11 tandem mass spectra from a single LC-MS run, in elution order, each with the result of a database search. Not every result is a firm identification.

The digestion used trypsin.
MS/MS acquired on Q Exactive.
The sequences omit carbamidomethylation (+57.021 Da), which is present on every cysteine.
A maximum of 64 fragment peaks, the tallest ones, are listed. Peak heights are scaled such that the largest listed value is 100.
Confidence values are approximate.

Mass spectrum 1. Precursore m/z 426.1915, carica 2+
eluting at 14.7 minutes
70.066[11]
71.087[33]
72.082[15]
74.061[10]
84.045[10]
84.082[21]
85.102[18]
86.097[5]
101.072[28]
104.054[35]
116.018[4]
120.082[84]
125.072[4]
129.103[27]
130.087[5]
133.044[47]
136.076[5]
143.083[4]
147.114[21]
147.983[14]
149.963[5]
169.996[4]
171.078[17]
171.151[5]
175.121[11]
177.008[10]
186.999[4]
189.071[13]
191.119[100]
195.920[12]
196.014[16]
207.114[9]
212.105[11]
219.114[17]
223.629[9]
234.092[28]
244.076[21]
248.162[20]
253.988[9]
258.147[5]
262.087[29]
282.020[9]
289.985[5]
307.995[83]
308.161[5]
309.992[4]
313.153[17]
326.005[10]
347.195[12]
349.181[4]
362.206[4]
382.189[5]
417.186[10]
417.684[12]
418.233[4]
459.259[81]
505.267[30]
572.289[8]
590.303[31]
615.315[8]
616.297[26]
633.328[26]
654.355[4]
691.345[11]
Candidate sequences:
1) CTMPNTK [0.99]
Mods: only the fixed ones
Elemental formula: C33H58N10O12S2
Monoisotopic mass: 850.3677 Da
Matched peaks:
70.066[11] (imm. P)
71.087[33] (none)
72.082[15] (none)
74.061[10] (imm. T)
84.045[10] (none)
84.082[21] (imm. K-NH3)
85.102[18] (none)
86.097[5] (none)
101.072[28] (none)
104.054[35] (imm. M)
116.018[4] (none)
120.082[84] (none)
125.072[4] (none)
129.103[27] (y1-H2O)
130.087[5] (y1-NH3)
133.044[47] (a1)
136.076[5] (none)
143.083[4] (none)
147.114[21] (y1)
147.983[14] (none)
149.963[5] (none)
169.996[4] (none)
171.078[17] (none)
171.151[5] (none)
175.121[11] (none)
177.008[10] (none)
186.999[4] (none)
189.071[13] (none)
191.119[100] (none)
195.920[12] (none)
196.014[16] (none)
207.114[9] (none)
212.105[11] (none)
219.114[17] (none)
223.629[9] (none)
234.092[28] (a2)
244.076[21] (b2-H2O)
248.162[20] (y2)
253.988[9] (none)
258.147[5] (none)
262.087[29] (b2)
282.020[9] (none)
289.985[5] (none)
307.995[83] (none)
308.161[5] (none)
309.992[4] (none)
313.153[17] (internal-PNT)
326.005[10] (none)
347.195[12] (none)
349.181[4] (none)
362.206[4] (y3)
382.189[5] (none)
417.186[10] (precursor-H2O 2+)
417.684[12] (precursor-NH3 2+)
418.233[4] (none)
459.259[81] (y4)
505.267[30] (none)
572.289[8] (y5-H2O)
590.303[31] (y5)
615.315[8] (none)
616.297[26] (none)
633.328[26] (none)
654.355[4] (none)
691.345[11] (y6)
Further peaks fit a co-eluting peptide: AFQSAAEK [z=2] - 219.114 -> b2, 347.195 -> y3, 418.233 -> y4, 505.267 -> y5, 633.328 -> y6

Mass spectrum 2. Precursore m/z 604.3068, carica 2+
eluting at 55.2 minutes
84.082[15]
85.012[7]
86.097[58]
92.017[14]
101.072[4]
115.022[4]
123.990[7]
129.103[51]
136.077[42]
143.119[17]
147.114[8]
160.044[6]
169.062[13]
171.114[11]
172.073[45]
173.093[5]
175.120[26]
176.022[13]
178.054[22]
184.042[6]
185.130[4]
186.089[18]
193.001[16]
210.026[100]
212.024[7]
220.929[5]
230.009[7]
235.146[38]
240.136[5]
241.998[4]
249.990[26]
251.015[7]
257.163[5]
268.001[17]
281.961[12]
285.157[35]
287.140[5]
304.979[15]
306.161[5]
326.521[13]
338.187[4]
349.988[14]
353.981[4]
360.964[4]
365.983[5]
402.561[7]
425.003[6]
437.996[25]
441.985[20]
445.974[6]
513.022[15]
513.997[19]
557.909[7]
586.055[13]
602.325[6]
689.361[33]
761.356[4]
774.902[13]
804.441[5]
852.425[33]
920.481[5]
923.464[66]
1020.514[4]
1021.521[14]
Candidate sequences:
1) NGIAYSVEQAR [0.99]
Mods: none
Elemental formula: C51H82N16O18
Monoisotopic mass: 1206.5993 Da
Matched peaks:
84.082[15] (none)
85.012[7] (none)
86.097[58] (imm. L/I)
92.017[14] (none)
101.072[4] (imm. Q)
115.022[4] (none)
123.990[7] (none)
129.103[51] (none)
136.077[42] (imm. Y)
143.119[17] (none)
147.114[8] (none)
160.044[6] (none)
169.062[13] (none)
171.114[11] (none)
172.073[45] (b2)
173.093[5] (none)
175.120[26] (y1)
176.022[13] (none)
178.054[22] (none)
184.042[6] (none)
185.130[4] (none)
186.089[18] (none)
193.001[16] (none)
210.026[100] (none)
212.024[7] (none)
220.929[5] (none)
230.009[7] (none)
235.146[38] (none)
240.136[5] (none)
241.998[4] (none)
249.990[26] (none)
251.015[7] (none)
257.163[5] (a3)
268.001[17] (none)
281.961[12] (none)
285.157[35] (b3)
287.140[5] (none)
304.979[15] (none)
306.161[5] (none)
326.521[13] (none)
338.187[4] (b4-H2O)
349.988[14] (none)
353.981[4] (none)
360.964[4] (none)
365.983[5] (none)
402.561[7] (none)
425.003[6] (none)
437.996[25] (none)
441.985[20] (none)
445.974[6] (none)
513.022[15] (none)
513.997[19] (none)
557.909[7] (none)
586.055[13] (none)
602.325[6] (y5)
689.361[33] (y6)
761.356[4] (none)
774.902[13] (none)
804.441[5] (none)
852.425[33] (y7)
920.481[5] (none)
923.464[66] (y8)
1020.514[4] (none)
1021.521[14] (none)

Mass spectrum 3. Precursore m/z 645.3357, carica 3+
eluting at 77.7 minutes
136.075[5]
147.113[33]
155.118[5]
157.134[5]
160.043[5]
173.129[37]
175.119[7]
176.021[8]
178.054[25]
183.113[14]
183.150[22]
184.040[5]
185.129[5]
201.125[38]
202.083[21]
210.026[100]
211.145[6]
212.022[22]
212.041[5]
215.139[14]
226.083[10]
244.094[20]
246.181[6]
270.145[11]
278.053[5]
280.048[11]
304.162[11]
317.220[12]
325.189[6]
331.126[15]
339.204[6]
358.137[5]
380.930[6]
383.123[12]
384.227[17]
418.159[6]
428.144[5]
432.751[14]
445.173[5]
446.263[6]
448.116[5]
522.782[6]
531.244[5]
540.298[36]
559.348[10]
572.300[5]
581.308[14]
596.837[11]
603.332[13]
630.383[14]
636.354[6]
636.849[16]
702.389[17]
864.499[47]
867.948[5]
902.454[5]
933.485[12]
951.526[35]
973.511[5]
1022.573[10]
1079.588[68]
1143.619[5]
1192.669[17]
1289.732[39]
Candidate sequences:
1) LSSNENPLGASPHAIEAVK [0.99]
Mods: none
Elemental formula: C83H136N24O29
Monoisotopic mass: 1932.9905 Da
Matched peaks:
136.075[5] (none)
147.113[33] (y1)
155.118[5] (none)
157.134[5] (internal-AI-CO)
160.043[5] (none)
173.129[37] (a2)
175.119[7] (none)
176.021[8] (none)
178.054[25] (none)
183.113[14] (b2-H2O)
183.150[22] (internal-PL-CO)
184.040[5] (none)
185.129[5] (internal-AI)
201.125[38] (b2)
202.083[21] (internal-SN)
210.026[100] (none)
211.145[6] (internal-PL)
212.022[22] (none)
212.041[5] (none)
215.139[14] (none)
226.083[10] (internal-NE-H2O)
244.094[20] (internal-NE)
246.181[6] (y2)
270.145[11] (b3-H2O)
278.053[5] (none)
280.048[11] (none)
304.162[11] (none)
317.220[12] (y3)
325.189[6] (internal-NPL)
331.126[15] (internal-SNE)
339.204[6] (internal-PLGA)
358.137[5] (internal-NEN)
380.930[6] (none)
383.123[12] (none)
384.227[17] (y7 2+)
418.159[6] (internal-SSNE)
428.144[5] (none)
432.751[14] (y8 2+)
445.173[5] (none)
446.263[6] (y4)
448.116[5] (none)
522.782[6] (none)
531.244[5] (b5)
540.298[36] (y11 2+)
559.348[10] (y5)
572.300[5] (none)
581.308[14] (none)
596.837[11] (y12 2+)
603.332[13] (none)
630.383[14] (y6)
636.354[6] (y13-H2O 2+)
636.849[16] (y13-NH3 2+)
702.389[17] (y14 2+)
864.499[47] (y8)
867.948[5] (none)
902.454[5] (y18-NH3 2+)
933.485[12] (none)
951.526[35] (y9)
973.511[5] (none)
1022.573[10] (y10)
1079.588[68] (y11)
1143.619[5] (none)
1192.669[17] (y12)
1289.732[39] (y13)

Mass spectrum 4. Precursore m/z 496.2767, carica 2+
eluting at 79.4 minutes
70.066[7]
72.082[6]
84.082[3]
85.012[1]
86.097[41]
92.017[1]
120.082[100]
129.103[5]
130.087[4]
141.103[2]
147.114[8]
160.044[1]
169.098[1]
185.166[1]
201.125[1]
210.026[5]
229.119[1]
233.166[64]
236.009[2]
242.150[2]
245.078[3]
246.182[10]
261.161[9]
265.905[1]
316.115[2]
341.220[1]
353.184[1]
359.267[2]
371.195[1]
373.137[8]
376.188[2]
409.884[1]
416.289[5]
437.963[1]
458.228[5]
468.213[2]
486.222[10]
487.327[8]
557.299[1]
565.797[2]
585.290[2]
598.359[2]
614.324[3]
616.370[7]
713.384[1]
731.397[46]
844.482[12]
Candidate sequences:
1) FLDEAGLVK [0.50]
2) FLDEAGIVK [0.50]
I/L variants: identical fragment masses.
Matched peaks (first sequence):
70.066[7] (none)
72.082[6] (imm. V)
84.082[3] (imm. K-NH3)
85.012[1] (none)
86.097[41] (imm. L/I)
92.017[1] (none)
120.082[100] (imm. F)
129.103[5] (y1-H2O)
130.087[4] (y1-NH3)
141.103[2] (none)
147.114[8] (y1)
160.044[1] (none)
169.098[1] (none)
185.166[1] (none)
201.125[1] (internal-LD-CO)
210.026[5] (none)
229.119[1] (internal-LD)
233.166[64] (a2)
236.009[2] (none)
242.150[2] (internal-AGL)
245.078[3] (internal-DE)
246.182[10] (y2)
261.161[9] (b2)
265.905[1] (none)
316.115[2] (internal-DEA)
341.220[1] (internal-AGLV)
353.184[1] (none)
359.267[2] (y3)
371.195[1] (internal-EAGL)
373.137[8] (internal-DEAG)
376.188[2] (b3)
409.884[1] (none)
416.289[5] (y4)
437.963[1] (none)
458.228[5] (none)
468.213[2] (none)
486.222[10] (none)
487.327[8] (y5)
557.299[1] (none)
565.797[2] (none)
585.290[2] (none)
598.359[2] (y6-H2O)
614.324[3] (none)
616.370[7] (y6)
713.384[1] (y7-H2O)
731.397[46] (y7)
844.482[12] (y8)

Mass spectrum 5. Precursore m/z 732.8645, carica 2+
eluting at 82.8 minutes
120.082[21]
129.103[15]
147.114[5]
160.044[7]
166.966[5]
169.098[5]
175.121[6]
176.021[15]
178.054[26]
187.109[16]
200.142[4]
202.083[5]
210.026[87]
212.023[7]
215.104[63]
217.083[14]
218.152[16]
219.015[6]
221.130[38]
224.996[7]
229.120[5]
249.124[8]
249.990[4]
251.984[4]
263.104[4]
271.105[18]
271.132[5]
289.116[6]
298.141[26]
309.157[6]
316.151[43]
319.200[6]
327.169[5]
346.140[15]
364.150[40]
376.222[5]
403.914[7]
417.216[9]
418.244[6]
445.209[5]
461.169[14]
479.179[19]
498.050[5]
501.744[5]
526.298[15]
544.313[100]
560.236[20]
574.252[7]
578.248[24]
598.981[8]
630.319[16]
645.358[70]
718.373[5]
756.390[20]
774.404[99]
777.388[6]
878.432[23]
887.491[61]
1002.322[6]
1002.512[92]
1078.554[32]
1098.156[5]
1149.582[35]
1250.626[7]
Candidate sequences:
1) VDTFDIETPAGTAK [0.99]
Mods: none
Elemental formula: C64H101N15O24
Monoisotopic mass: 1463.7144 Da
Matched peaks:
120.082[21] (imm. F)
129.103[15] (y1-H2O)
147.114[5] (y1)
160.044[7] (none)
166.966[5] (none)
169.098[5] (internal-PA)
175.121[6] (none)
176.021[15] (none)
178.054[26] (none)
187.109[16] (a2)
200.142[4] (y2-H2O)
202.083[5] (none)
210.026[87] (none)
212.023[7] (none)
215.104[63] (b2)
217.083[14] (internal-DT)
218.152[16] (y2)
219.015[6] (none)
221.130[38] (internal-TF-CO)
224.996[7] (none)
229.120[5] (internal-DI)
249.124[8] (internal-TF)
249.990[4] (none)
251.984[4] (none)
263.104[4] (internal-FD)
271.105[18] (none)
271.132[5] (none)
289.116[6] (none)
298.141[26] (b3-H2O)
309.157[6] (none)
316.151[43] (b3)
319.200[6] (y3)
327.169[5] (internal-TPAG)
346.140[15] (internal-DTF-H2O)
364.150[40] (internal-DTF)
376.222[5] (y4)
403.914[7] (none)
417.216[9] (none)
418.244[6] (none)
445.209[5] (b4-H2O)
461.169[14] (none)
479.179[19] (internal-DTFD)
498.050[5] (none)
501.744[5] (none)
526.298[15] (y6-H2O)
544.313[100] (y6)
560.236[20] (b5-H2O)
574.252[7] (none)
578.248[24] (b5)
598.981[8] (none)
630.319[16] (none)
645.358[70] (y7)
718.373[5] (none)
756.390[20] (y8-H2O)
774.404[99] (y8)
777.388[6] (none)
878.432[23] (none)
887.491[61] (y9)
1002.322[6] (none)
1002.512[92] (y10)
1078.554[32] (none)
1098.156[5] (none)
1149.582[35] (y11)
1250.626[7] (y12)

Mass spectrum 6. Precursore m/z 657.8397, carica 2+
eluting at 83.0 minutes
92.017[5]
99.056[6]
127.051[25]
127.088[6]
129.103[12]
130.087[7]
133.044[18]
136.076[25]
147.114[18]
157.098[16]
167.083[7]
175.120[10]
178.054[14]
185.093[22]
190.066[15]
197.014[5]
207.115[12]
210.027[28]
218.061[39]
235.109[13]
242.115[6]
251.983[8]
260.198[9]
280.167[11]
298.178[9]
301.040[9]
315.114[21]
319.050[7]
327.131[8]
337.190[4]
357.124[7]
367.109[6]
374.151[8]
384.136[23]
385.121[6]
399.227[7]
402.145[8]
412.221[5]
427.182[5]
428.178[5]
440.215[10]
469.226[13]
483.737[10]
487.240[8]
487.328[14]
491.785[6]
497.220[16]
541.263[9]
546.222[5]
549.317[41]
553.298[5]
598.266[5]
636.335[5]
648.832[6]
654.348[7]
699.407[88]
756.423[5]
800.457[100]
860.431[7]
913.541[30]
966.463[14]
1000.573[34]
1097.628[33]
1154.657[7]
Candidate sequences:
1) CGPSITPDNLLK [0.99]
Mods: only the fixed ones
Elemental formula: C56H95N15O19S
Monoisotopic mass: 1313.6649 Da
Matched peaks:
92.017[5] (none)
99.056[6] (none)
127.051[25] (none)
127.088[6] (none)
129.103[12] (y1-H2O)
130.087[7] (y1-NH3)
133.044[18] (a1)
136.076[25] (none)
147.114[18] (y1)
157.098[16] (internal-PS-CO)
167.083[7] (internal-PS-H2O)
175.120[10] (none)
178.054[14] (none)
185.093[22] (internal-PS)
190.066[15] (a2)
197.014[5] (none)
207.115[12] (none)
210.027[28] (none)
218.061[39] (b2)
235.109[13] (none)
242.115[6] (internal-GPS)
251.983[8] (none)
260.198[9] (y2)
280.167[11] (internal-PSI-H2O)
298.178[9] (internal-PSI)
301.040[9] (none)
315.114[21] (b3)
319.050[7] (none)
327.131[8] (internal-PDN)
337.190[4] (none)
357.124[7] (none)
367.109[6] (none)
374.151[8] (a4)
384.136[23] (b4-H2O)
385.121[6] (none)
399.227[7] (internal-PSIT)
402.145[8] (b4)
412.221[5] (none)
427.182[5] (none)
428.178[5] (internal-TPDN)
440.215[10] (internal-PDNL)
469.226[13] (none)
483.737[10] (none)
487.240[8] (none)
487.328[14] (y4)
491.785[6] (y9-H2O 2+)
497.220[16] (b5-H2O)
541.263[9] (none)
546.222[5] (none)
549.317[41] (y10 2+)
553.298[5] (internal-PDNLL)
598.266[5] (b6-H2O)
636.335[5] (none)
648.832[6] (precursor-H2O 2+)
654.348[7] (none)
699.407[88] (y6)
756.423[5] (none)
800.457[100] (y7)
860.431[7] (none)
913.541[30] (y8)
966.463[14] (none)
1000.573[34] (y9)
1097.628[33] (y10)
1154.657[7] (y11)

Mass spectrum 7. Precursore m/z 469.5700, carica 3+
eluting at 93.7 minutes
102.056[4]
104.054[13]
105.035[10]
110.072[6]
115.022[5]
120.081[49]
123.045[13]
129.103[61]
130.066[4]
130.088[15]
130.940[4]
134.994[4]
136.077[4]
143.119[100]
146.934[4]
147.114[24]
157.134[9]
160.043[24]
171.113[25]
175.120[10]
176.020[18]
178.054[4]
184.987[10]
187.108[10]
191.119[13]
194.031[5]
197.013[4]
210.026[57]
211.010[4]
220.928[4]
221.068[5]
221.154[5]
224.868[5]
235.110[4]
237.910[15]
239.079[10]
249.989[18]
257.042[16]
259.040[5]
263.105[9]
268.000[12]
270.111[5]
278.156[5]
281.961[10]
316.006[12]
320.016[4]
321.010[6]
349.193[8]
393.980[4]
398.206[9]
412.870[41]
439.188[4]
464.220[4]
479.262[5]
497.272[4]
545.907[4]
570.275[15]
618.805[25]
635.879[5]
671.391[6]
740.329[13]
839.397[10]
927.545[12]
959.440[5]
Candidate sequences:
1) GIPGDKVFEDAMK [0.99]
Mods: none
Elemental formula: C62H99N15O20S
Monoisotopic mass: 1405.6912 Da
Matched peaks:
102.056[4] (imm. E)
104.054[13] (imm. M)
105.035[10] (none)
110.072[6] (none)
115.022[5] (none)
120.081[49] (imm. F)
123.045[13] (none)
129.103[61] (y1-H2O)
130.066[4] (none)
130.088[15] (y1-NH3)
130.940[4] (none)
134.994[4] (none)
136.077[4] (none)
143.119[100] (a2)
146.934[4] (none)
147.114[24] (y1)
157.134[9] (none)
160.043[24] (none)
171.113[25] (b2)
175.120[10] (none)
176.020[18] (none)
178.054[4] (none)
184.987[10] (none)
187.108[10] (none)
191.119[13] (none)
194.031[5] (none)
197.013[4] (none)
210.026[57] (none)
211.010[4] (none)
220.928[4] (none)
221.068[5] (none)
221.154[5] (none)
224.868[5] (none)
235.110[4] (none)
237.910[15] (none)
239.079[10] (none)
249.989[18] (none)
257.042[16] (none)
259.040[5] (none)
263.105[9] (none)
268.000[12] (none)
270.111[5] (internal-PGD)
278.156[5] (y2)
281.961[10] (none)
316.006[12] (none)
320.016[4] (none)
321.010[6] (none)
349.193[8] (y3)
393.980[4] (none)
398.206[9] (internal-PGDK)
412.870[41] (y11 3+)
439.188[4] (none)
464.220[4] (y4)
479.262[5] (none)
497.272[4] (internal-PGDKV)
545.907[4] (none)
570.275[15] (y10 2+)
618.805[25] (y11 2+)
635.879[5] (none)
671.391[6] (none)
740.329[13] (y6)
839.397[10] (y7)
927.545[12] (none)
959.440[5] (none)

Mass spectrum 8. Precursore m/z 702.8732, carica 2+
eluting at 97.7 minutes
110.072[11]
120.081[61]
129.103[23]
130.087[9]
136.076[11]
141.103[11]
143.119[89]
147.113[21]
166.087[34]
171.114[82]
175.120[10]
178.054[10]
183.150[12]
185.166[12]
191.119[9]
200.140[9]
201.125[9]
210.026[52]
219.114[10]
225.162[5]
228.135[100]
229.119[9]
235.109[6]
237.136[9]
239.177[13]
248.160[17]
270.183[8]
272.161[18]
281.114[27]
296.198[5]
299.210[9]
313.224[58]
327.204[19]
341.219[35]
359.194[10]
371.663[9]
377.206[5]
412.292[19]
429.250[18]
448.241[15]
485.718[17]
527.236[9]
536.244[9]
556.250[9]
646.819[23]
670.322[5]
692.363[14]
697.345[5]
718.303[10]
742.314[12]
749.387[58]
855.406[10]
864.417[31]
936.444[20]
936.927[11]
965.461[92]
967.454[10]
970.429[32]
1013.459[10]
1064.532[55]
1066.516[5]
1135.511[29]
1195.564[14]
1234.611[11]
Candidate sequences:
1) GLGLVTDGPFAETK [0.99]
Mods: none
Elemental formula: C63H101N15O21
Monoisotopic mass: 1403.7296 Da
Matched peaks:
110.072[11] (none)
120.081[61] (imm. F)
129.103[23] (y1-H2O)
130.087[9] (y1-NH3)
136.076[11] (none)
141.103[11] (none)
143.119[89] (a2)
147.113[21] (y1)
166.087[34] (none)
171.114[82] (b2)
175.120[10] (none)
178.054[10] (none)
183.150[12] (none)
185.166[12] (none)
191.119[9] (internal-FA-CO)
200.140[9] (a3)
201.125[9] (internal-VT)
210.026[52] (none)
219.114[10] (internal-FA)
225.162[5] (none)
228.135[100] (b3)
229.119[9] (none)
235.109[6] (none)
237.136[9] (none)
239.177[13] (none)
248.160[17] (y2)
270.183[8] (internal-GLV)
272.161[18] (none)
281.114[27] (none)
296.198[5] (none)
299.210[9] (none)
313.224[58] (a4)
327.204[19] (none)
341.219[35] (b4)
359.194[10] (y3-H2O)
371.663[9] (none)
377.206[5] (y3)
412.292[19] (none)
429.250[18] (none)
448.241[15] (y4)
485.718[17] (none)
527.236[9] (none)
536.244[9] (none)
556.250[9] (none)
646.819[23] (none)
670.322[5] (none)
692.363[14] (y6)
697.345[5] (none)
718.303[10] (none)
742.314[12] (none)
749.387[58] (y7)
855.406[10] (none)
864.417[31] (y8)
936.444[20] (none)
936.927[11] (none)
965.461[92] (y9)
967.454[10] (none)
970.429[32] (none)
1013.459[10] (none)
1064.532[55] (y10)
1066.516[5] (none)
1135.511[29] (none)
1195.564[14] (none)
1234.611[11] (none)

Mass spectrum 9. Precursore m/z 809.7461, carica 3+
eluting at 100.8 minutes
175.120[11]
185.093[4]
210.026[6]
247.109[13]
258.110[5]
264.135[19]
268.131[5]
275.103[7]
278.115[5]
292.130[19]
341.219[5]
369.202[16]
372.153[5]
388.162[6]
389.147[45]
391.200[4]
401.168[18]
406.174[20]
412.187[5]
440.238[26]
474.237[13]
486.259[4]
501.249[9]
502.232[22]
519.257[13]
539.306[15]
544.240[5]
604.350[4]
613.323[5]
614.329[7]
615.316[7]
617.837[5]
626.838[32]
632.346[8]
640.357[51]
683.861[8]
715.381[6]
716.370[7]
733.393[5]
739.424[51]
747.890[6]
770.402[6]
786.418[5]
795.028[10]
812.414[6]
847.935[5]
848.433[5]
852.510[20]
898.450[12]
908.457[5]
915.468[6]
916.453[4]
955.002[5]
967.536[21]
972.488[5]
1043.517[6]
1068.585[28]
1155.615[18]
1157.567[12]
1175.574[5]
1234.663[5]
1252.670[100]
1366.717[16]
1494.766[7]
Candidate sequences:
1) QYNLLTAEGANPSTDIVTVAGHR [0.99]
Mods: none
Elemental formula: C104H167N31O36
Monoisotopic mass: 2426.2190 Da
Matched peaks:
175.120[11] (y1)
185.093[4] (internal-PS)
210.026[6] (none)
247.109[13] (none)
258.110[5] (internal-AEG)
264.135[19] (a2)
268.131[5] (none)
275.103[7] (b2-NH3)
278.115[5] (internal-YN)
292.130[19] (b2)
341.219[5] (internal-NLL)
369.202[16] (y3)
372.153[5] (internal-EGAN)
388.162[6] (b3-H2O)
389.147[45] (b3-NH3)
391.200[4] (internal-YNL)
401.168[18] (internal-PSTD)
406.174[20] (b3)
412.187[5] (none)
440.238[26] (y4)
474.237[13] (none)
486.259[4] (none)
501.249[9] (b4-H2O)
502.232[22] (b4-NH3)
519.257[13] (b4)
539.306[15] (y5)
544.240[5] (none)
604.350[4] (a5)
613.323[5] (internal-PSTDIV)
614.329[7] (b5-H2O)
615.316[7] (b5-NH3)
617.837[5] (y12-H2O 2+)
626.838[32] (y12 2+)
632.346[8] (b5)
640.357[51] (y6)
683.861[8] (y13 2+)
715.381[6] (b6-H2O)
716.370[7] (b6-NH3)
733.393[5] (b6)
739.424[51] (y7)
747.890[6] (y15 2+)
770.402[6] (none)
786.418[5] (b7-H2O)
795.028[10] (none)
812.414[6] (y16 2+)
847.935[5] (y17 2+)
848.433[5] (y17 2+ M+1)
852.510[20] (y8)
898.450[12] (y18 2+)
908.457[5] (none)
915.468[6] (b8-H2O)
916.453[4] (b8-NH3)
955.002[5] (y19 2+)
967.536[21] (y9)
972.488[5] (b9-H2O)
1043.517[6] (b10-H2O)
1068.585[28] (y10)
1155.615[18] (y11)
1157.567[12] (b11-H2O)
1175.574[5] (b11)
1234.663[5] (y12-H2O)
1252.670[100] (y12)
1366.717[16] (y13)
1494.766[7] (y15)

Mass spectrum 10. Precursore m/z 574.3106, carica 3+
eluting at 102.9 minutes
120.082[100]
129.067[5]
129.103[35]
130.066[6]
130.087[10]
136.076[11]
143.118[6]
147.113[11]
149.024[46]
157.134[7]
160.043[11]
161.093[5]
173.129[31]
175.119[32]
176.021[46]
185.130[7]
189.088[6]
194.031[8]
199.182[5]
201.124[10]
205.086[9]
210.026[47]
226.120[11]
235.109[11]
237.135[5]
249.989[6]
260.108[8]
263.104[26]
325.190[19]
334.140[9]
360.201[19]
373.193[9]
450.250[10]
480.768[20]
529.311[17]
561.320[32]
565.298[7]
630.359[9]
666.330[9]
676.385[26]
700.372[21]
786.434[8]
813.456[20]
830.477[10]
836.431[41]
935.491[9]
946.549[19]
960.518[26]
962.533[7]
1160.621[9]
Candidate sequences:
1) HVPNLPQVGITDFQR [0.90]
Mods: none
Elemental formula: C77H121N23O22
Monoisotopic mass: 1719.9057 Da
Matched peaks:
120.082[100] (imm. F)
129.067[5] (none)
129.103[35] (none)
130.066[6] (none)
130.087[10] (none)
136.076[11] (none)
143.118[6] (none)
147.113[11] (none)
149.024[46] (none)
157.134[7] (none)
160.043[11] (none)
161.093[5] (none)
173.129[31] (none)
175.119[32] (y1)
176.021[46] (none)
185.130[7] (none)
189.088[6] (none)
194.031[8] (none)
199.182[5] (none)
201.124[10] (none)
205.086[9] (none)
210.026[47] (none)
226.120[11] (none)
235.109[11] (none)
237.135[5] (b2)
249.989[6] (none)
260.108[8] (none)
263.104[26] (none)
325.190[19] (internal-PNL)
334.140[9] (none)
360.201[19] (none)
373.193[9] (none)
450.250[10] (y3)
480.768[20] (none)
529.311[17] (none)
561.320[32] (b5)
565.298[7] (none)
630.359[9] (none)
666.330[9] (y5)
676.385[26] (none)
700.372[21] (none)
786.434[8] (b7)
813.456[20] (none)
830.477[10] (none)
836.431[41] (y7)
935.491[9] (y8)
946.549[19] (none)
960.518[26] (none)
962.533[7] (none)
1160.621[9] (y10)

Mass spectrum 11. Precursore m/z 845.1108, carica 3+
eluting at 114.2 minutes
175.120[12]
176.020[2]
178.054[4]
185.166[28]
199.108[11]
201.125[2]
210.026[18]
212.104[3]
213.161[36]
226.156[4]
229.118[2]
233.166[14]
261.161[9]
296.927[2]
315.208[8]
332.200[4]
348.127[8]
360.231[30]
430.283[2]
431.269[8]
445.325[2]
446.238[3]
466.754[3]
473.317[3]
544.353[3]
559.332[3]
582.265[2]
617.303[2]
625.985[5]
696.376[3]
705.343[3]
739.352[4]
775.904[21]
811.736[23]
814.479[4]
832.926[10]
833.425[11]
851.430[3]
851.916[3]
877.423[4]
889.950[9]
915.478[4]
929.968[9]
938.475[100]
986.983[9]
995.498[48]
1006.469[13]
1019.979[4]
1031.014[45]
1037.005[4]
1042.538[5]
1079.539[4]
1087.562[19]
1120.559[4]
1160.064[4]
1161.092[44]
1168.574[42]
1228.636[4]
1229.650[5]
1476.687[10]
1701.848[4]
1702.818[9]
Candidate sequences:
1) IVFLANPNNPTGTYVPFEEVRR [0.99]
Mods: none
Elemental formula: C116H177N31O33
Monoisotopic mass: 2532.3125 Da
Matched peaks:
175.120[12] (y1)
176.020[2] (none)
178.054[4] (none)
185.166[28] (a2)
199.108[11] (internal-PT)
201.125[2] (internal-EV-CO)
210.026[18] (none)
212.104[3] (internal-NP)
213.161[36] (b2)
226.156[4] (none)
229.118[2] (internal-EV)
233.166[14] (internal-FL-CO)
261.161[9] (internal-FL)
296.927[2] (none)
315.208[8] (none)
332.200[4] (internal-FLA)
348.127[8] (none)
360.231[30] (b3)
430.283[2] (none)
431.269[8] (internal-VFLA)
445.325[2] (none)
446.238[3] (internal-FLAN)
466.754[3] (y7 2+)
473.317[3] (b4)
544.353[3] (b5)
559.332[3] (y4)
582.265[2] (none)
617.303[2] (none)
625.985[5] (none)
696.376[3] (none)
705.343[3] (none)
739.352[4] (none)
775.904[21] (y13 2+)
811.736[23] (none)
814.479[4] (none)
832.926[10] (y14 2+)
833.425[11] (y14 2+ M+1)
851.430[3] (none)
851.916[3] (none)
877.423[4] (none)
889.950[9] (y15 2+)
915.478[4] (y7-NH3)
929.968[9] (y16-NH3 2+)
938.475[100] (y16 2+)
986.983[9] (y17-NH3 2+)
995.498[48] (y17 2+)
1006.469[13] (none)
1019.979[4] (none)
1031.014[45] (y18 2+)
1037.005[4] (none)
1042.538[5] (none)
1079.539[4] (none)
1087.562[19] (y19 2+)
1120.559[4] (none)
1160.064[4] (none)
1161.092[44] (y20 2+)
1168.574[42] (none)
1228.636[4] (none)
1229.650[5] (none)
1476.687[10] (none)
1701.848[4] (none)
1702.818[9] (none)